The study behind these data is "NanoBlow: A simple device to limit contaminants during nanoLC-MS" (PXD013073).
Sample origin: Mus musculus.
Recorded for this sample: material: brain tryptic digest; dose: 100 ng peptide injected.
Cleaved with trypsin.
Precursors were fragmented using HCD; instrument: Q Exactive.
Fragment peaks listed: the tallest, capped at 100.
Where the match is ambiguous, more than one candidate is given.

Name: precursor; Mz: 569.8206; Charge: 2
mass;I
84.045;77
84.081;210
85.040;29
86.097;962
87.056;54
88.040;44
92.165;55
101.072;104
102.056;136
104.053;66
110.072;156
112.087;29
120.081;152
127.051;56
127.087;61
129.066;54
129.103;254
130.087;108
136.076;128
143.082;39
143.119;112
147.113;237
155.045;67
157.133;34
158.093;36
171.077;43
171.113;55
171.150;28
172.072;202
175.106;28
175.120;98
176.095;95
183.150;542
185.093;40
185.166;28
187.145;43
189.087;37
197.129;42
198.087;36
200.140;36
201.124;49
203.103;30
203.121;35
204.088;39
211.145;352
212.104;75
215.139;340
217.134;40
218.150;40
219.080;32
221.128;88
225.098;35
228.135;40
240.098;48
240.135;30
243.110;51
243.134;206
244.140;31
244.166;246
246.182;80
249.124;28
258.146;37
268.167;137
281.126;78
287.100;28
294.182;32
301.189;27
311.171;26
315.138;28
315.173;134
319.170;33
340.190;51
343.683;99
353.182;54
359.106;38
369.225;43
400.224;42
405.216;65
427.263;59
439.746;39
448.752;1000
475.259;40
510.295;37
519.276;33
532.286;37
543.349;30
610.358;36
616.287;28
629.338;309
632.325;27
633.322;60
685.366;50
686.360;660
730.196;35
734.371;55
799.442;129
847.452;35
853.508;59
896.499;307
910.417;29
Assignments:
| m/z | ion |
|---|---|
| 175.120 | y1 |
| 319.170 | y3 |
| 475.259 | y5 |
| 532.286 | y6 |
| 629.338 | y7 |
| 315.173 | y7^2+ |
| 686.360 | y8 |
| 343.683 | y8^2+ |
| 799.442 | y9 |
| 400.224 | y9^2+ |
| 896.499 | y10 |
| 448.752 | y10^2+ |
| 243.134 | b2 |
| 340.190 | b3 |
| 510.295 | b5 |
| 158.093 | y1-NH3 |
| 439.746 | y10-H2O^2+ |
| 215.139 | a2 |
| 143.119 | LG-CO internal |
| 171.113 | LG internal |
| 183.150 | PL-CO internal |
| 211.145 | PL internal |
| 212.104 | GPG internal |
| 268.167 | PLG internal |
| 311.171 | PGGV internal |
| 84.045 | Imm-E-H2O |
| 86.097 | Imm-L/I |
| 102.056 | Imm-E |
| 112.087 | Imm-R-NH3 |
Top candidate: LEPLGPGGVSGR (0.99)
Explained intensity: 58%
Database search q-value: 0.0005
Species: Mus musculus
Neutral mass: 1137.627 Da
Order taken from the database: L1-E2, G8-V9, S10-G11